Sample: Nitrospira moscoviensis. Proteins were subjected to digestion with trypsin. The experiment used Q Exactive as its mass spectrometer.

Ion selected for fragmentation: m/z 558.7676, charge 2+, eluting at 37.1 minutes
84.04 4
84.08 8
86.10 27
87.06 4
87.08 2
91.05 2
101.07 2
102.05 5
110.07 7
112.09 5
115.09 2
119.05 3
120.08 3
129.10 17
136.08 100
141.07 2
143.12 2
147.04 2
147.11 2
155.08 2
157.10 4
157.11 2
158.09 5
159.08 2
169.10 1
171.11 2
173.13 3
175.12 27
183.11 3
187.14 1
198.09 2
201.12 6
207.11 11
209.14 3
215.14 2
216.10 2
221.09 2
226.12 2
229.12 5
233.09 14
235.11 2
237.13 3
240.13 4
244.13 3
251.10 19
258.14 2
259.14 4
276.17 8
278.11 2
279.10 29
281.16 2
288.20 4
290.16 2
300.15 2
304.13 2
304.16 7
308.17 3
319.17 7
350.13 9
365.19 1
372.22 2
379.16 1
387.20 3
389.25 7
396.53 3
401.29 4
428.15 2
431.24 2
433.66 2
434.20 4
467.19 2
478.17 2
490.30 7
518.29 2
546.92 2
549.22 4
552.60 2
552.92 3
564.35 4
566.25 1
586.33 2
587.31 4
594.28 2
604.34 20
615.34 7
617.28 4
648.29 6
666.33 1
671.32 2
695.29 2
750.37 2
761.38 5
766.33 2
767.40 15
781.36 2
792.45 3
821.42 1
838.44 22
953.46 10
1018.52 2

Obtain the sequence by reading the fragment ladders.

Precursor m/z = 558.7676, charge = 2+, neutral mass = 1115.521 Da.

y ladder, starting at 19.018 for water plus a proton, read from the C-terminus:
y1 175.12: +156.10 = R
y2 276.17: +101.05 = T
y3 389.25: +113.08 = L/I
y4 490.30: +101.05 = T
y5 604.34: +114.04 = N
y6 767.40: +163.06 = Y
y7 838.44: +71.04 = A
y8 953.46: +115.02 = D
From the end of the y ladder to the whole peptide (MH+): 163.07 = Y

b series from the N-terminal end, starting value H+ (1.007):
b2 279.10: +278.09 = maybe D + Y, or F + M, or M + M(+15.99); order not shown
b3 350.13: +71.03 = A

This spectrum was matched to YDAYNTLTR, which has a computed mass of 1115.525 Da. The masses do not tell L from I, so that choice is not read from the ladders.

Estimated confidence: 0.99
Marked peaks:
mz,ion
86.10,L/I immonium
87.06,N immonium
112.09,R-NH3 immonium
136.08,Y immonium
157.11,y1-H2O
158.09,y1-NH3
175.12,y1
187.14,internal-TL-CO
198.09,internal-NT-H2O
207.11,internal-AY-CO
215.14,internal-TL
216.10,internal-NT
235.11,internal-AY
251.10,a2
259.14,y2-NH3
276.17,y2
278.11,internal-YN
279.10,b2
350.13,b3
372.22,y3-NH3
389.25,y3
490.30,y4
586.33,y5-H2O
587.31,y5-NH3
604.34,y5
750.37,y6-NH3
767.40,y6
821.42,y7-NH3
838.44,y7
953.46,y8